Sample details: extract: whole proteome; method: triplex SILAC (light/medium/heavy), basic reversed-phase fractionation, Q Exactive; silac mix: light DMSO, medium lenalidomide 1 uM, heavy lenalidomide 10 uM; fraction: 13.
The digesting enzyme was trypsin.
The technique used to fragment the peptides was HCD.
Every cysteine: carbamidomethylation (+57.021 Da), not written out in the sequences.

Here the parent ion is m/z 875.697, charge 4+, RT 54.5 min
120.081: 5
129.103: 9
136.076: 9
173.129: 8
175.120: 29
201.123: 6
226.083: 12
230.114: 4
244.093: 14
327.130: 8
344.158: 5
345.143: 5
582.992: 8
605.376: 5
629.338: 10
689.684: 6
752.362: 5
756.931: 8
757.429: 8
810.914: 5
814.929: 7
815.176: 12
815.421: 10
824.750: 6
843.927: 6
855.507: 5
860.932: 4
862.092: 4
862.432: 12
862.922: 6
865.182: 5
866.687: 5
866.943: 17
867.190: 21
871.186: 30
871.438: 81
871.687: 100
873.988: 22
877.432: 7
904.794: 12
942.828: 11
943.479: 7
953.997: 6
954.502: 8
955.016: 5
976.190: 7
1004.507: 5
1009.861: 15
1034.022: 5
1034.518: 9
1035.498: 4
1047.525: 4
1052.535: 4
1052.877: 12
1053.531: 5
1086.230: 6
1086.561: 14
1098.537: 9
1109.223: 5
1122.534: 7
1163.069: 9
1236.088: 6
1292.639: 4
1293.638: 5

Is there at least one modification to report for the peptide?
Nope.

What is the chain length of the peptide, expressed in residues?
Length: 30 residues.

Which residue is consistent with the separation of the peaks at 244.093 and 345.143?
Observed difference: 101.050. Matching residue: threonine (T). Residue mass: 101.048.

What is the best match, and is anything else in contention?
ENTQTTIKLFQECCPHSTDRVVLIGGKPDR (0.99)

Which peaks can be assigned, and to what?
- prec-NH3++++ isotope, 871.69
- prec-NH3++++, 871.44
- prec-H2O++++, 871.19
- y(1), 175.12
- y(16)++, 873.99
- y(26)+++, 1009.86
- b(2), 244.09
- y(28)+++ isotope, 1086.56
- y(27)+++ isotope, 1052.88
- b(2)-H2O, 226.08
- y(22)+++ isotope, 862.43
- y(23)+++, 904.79
- y(6), 629.34
- y(19)++, 1098.54
- y(18)++ isotope, 1034.52
- b(3)-H2O, 327.13
- y(17)++ isotope, 954.50
- y(16)+++, 582.99
- y(14)++ isotope, 757.43
- y(14)++, 756.93
- y(25)+++, 976.19
- y(17)++, 954.00
- y(28)+++, 1086.23
- y(21)++, 1236.09
- y(18)+++, 689.68
- b(29)+++, 1109.22
- b(3), 345.14
- imm(F), 120.08
- y(18)++, 1034.02
- y(11)++, 605.38
- y(8), 855.51
- int. NTQ, 344.16
- int. TQ, 230.11
- y(22)+++, 862.09
- y(22)++, 1292.64
- y(27)+++, 1052.54

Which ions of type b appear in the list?
b2, b3 and b29.

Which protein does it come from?
Heterogeneous nuclear ribonucleoprotein K (HNRNPK, P61978), residues 172 to 201.